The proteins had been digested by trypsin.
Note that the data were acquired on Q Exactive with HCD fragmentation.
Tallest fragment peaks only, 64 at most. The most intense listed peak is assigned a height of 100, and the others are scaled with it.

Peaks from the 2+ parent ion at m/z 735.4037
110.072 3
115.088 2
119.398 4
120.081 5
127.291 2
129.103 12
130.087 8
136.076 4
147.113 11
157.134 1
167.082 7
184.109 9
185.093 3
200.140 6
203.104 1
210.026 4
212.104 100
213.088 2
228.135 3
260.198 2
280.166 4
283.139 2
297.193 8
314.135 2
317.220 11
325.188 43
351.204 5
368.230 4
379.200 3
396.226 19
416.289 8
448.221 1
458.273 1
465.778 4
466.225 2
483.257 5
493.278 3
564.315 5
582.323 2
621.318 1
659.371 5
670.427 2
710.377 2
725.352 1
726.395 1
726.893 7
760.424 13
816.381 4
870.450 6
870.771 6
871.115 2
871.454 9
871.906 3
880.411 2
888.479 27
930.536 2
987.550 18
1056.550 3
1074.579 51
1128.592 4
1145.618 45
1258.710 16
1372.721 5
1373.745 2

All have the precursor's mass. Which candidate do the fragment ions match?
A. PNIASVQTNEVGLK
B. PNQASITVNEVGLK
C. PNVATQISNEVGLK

PNIASVQTNEVGLK, option A. Matched b and y ions by option: 17 for A, 8 for B and 10 for C.

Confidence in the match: 99%
Annotated peaks:
mz,ion
212.104,b2
1074.579,y10
1145.618,y11
325.188,b3
888.479,y8
396.226,b4
987.550,y9
1258.710,y12
760.424,y7
129.103,y1-H2O
317.220,y3
147.113,y1
871.454,y8-NH3
184.109,a2
130.087,y1-NH3
416.289,y4
297.193,a3
726.893,precursor-NH3^2+
200.140,NI-CO internal
659.371,y6
483.257,b5
564.315,b6-H2O
368.230,a4
1128.592,y11-NH3
379.200,b4-NH3
228.135,NI internal
260.198,y2
466.225,b5-NH3
582.323,b6
710.377,b7
726.395,precursor-H2O^2+